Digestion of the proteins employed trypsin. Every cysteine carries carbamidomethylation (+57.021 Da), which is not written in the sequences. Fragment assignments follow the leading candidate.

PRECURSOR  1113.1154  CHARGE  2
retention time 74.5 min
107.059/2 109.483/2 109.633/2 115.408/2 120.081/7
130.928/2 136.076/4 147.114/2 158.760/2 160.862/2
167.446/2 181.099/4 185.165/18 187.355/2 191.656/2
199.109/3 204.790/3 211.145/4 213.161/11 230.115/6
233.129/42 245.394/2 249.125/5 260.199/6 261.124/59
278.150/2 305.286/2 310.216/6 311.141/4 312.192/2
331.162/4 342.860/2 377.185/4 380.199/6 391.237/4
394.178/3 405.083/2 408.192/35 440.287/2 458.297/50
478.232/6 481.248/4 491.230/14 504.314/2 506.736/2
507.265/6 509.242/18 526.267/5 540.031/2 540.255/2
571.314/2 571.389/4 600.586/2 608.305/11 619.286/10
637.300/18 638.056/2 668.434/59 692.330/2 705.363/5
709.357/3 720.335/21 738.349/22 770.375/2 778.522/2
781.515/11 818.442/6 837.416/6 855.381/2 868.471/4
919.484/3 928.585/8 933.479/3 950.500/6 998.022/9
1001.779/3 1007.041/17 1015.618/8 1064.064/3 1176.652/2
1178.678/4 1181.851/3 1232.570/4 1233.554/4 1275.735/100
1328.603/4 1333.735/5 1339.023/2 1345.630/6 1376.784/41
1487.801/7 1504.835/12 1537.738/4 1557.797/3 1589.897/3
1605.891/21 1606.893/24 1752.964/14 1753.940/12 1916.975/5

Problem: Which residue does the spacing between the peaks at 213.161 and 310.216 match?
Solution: Delta = 97.055; match: proline (P) (residue mass 97.053).

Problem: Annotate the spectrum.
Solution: 147.114 = y1+ +K | 260.199 = y2+ +I | 458.297 = y4+ +PT | 571.389 = y5+ +L | 668.434 = y6+ +P | 781.515 = y7+ +L | 928.585 = y8+ +F | 1015.618 = y9+ +S | 1178.678 = y10+ +Y | 1275.735 = y11+ +P | 1376.784 = y12+ +T | 1504.835 = y13+ +Q | 1605.891 = y14+ +T | 1752.964 = y15+ +F | 1007.041 = y17++ +PY | 213.161 = b2+ +VI | 310.216 = b3+ +P | 950.500 = b8+ | 1557.797 = b13+ | 440.287 = y4-H2O+ | 1487.801 = y13-NH3+ | 868.471 = y15-NH3++ | 998.022 = y17-H2O++ | 933.479 = b8-NH3+ | 185.165 = a2+ | 181.099 = int(TP-H2O) | 199.109 = int(TP) | 211.145 = int(IP) | 230.115 = int(TQ) | 233.129 = int(PY-CO) | 249.125 = int(FT) | 261.124 = int(PY) | 311.141 = int(YF) | 312.192 = int(LPT) | 331.162 = int(TQT) | 377.185 = int(FTQ) | 408.192 = int(PYF) | 478.232 = int(FTQT) | 509.242 = int(PYFT) | 608.305 = int(PYSFL) | 637.300 = int(PYFTQ) | 705.363 = int(PYSFLP) | 738.349 = int(PYFTQT) | 120.081 = Imm-F | 136.076 = Imm-Y | 1606.893 = y14+ 13C

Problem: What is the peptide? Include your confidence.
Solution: {"VIPYFTQTPYSFLPLPTIK": "high"}